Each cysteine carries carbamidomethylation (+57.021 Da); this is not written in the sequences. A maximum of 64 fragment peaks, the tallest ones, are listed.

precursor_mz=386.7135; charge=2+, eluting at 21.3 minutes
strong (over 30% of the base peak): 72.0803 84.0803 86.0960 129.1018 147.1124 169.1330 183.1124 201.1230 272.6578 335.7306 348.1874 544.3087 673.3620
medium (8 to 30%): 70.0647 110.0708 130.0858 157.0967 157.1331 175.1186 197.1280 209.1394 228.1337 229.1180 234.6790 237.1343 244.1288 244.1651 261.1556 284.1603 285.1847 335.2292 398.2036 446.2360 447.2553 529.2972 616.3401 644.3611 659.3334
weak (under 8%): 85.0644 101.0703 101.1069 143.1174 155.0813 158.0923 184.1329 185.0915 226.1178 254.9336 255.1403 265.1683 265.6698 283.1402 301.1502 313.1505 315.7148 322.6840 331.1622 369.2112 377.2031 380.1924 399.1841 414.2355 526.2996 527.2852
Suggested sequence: LDPVSNK
Posterior probability: 99%
Could also be: none in contention
PTMs: none; Chemical formula: C33H57N9O12; Calculated mass: 771.4127 Da; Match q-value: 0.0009
Peak annotations: {"70.0647": "immonium P", "72.0803": "immonium V", "84.0803": "immonium K-NH3", "86.0960": "immonium L/I", "101.1069": "immonium K", "129.1018": "y1-H2O", "130.0858": "y1-NH3", "147.1124": "y1", "169.1330": "internal PV-CO", "197.1280": "internal PV", "201.1230": "a2", "229.1180": "b2", "244.1288": "y2-NH3", "261.1556": "y2", "272.6578": "y5++", "283.1402": "internal VSN-H2O", "284.1603": "internal PVS", "301.1502": "internal VSN", "331.1622": "y3-NH3", "348.1874": "y3", "398.2036": "internal PVSN", "399.1841": "internal DPVS", "447.2553": "y4", "526.2996": "y5-H2O", "527.2852": "y5-NH3", "544.3087": "y5", "659.3334": "y6"}

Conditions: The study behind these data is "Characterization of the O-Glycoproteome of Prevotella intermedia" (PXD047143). Taxon: Prevotella intermedia ATCC 25611 = DSM 20706. Conditions of this sample: strain: ATCC 25611. Proteins were subjected to digestion with trypsin. Mass spectrometer: Orbitrap Fusion Lumos.